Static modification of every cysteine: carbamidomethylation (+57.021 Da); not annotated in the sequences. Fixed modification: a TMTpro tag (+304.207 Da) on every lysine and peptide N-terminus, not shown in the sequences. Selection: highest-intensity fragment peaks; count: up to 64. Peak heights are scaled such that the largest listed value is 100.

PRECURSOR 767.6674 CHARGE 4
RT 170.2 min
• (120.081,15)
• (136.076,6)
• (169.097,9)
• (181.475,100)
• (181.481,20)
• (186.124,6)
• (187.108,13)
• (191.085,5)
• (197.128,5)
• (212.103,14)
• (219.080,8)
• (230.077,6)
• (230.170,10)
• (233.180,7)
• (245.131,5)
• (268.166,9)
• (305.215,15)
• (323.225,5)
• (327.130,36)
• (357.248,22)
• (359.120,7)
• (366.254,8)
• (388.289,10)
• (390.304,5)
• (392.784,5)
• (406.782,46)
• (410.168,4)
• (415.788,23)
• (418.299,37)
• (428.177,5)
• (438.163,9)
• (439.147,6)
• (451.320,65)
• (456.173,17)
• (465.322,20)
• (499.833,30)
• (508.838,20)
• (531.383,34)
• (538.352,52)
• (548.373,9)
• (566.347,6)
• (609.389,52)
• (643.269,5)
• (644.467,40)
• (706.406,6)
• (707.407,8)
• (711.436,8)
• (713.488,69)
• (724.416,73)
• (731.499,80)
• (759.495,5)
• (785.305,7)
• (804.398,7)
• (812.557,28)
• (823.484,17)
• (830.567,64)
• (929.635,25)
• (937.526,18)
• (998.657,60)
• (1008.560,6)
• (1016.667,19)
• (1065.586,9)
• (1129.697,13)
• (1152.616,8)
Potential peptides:
#1 ILLSVVSMLAEPNDESGANVDASK, probability 99%
Formula: C120[13C]14H225N29[15N]4O45S
Monoisotopic mass: 3066.6404 Da
Error: +0.0 ppm
Intensity explained: 68%
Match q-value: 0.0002
Precursor neutral mass: 3066.640 Da
Peak labels: 169.10: int(SV-H2O); 187.11: int(SV); 191.09: int(SM-CO); 212.10: int(PN); 219.08: int(SM); 230.08: int(ND); 245.13: int(ML); 305.22: intact tag; 327.13: int(PND); 359.12: int(NDE); 390.30: a1; 418.30: b1; 451.32: y1; 456.17: int(EPND); 531.38: b2; 538.35: y2; 609.39: y3; 644.47: b3; 706.41: y4-H2O; 713.49: b4-H2O; 724.42: y4; 731.50: b4; 804.40: y13²⁺; 812.56: b5-H2O; 823.48: y5; 830.57: b5; 929.64: b6; 937.53: y6; 998.66: b7-H2O; 1008.56: y7; 1016.67: b7; 1065.59: y8; 1129.70: b8-H2O; 1152.62: y9

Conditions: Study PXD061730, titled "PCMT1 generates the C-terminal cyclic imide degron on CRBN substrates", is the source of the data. The study covers Homo sapiens and Mus musculus. The peptides result from digestion with trypsin. These are HCD spectra acquired on Orbitrap Eclipse.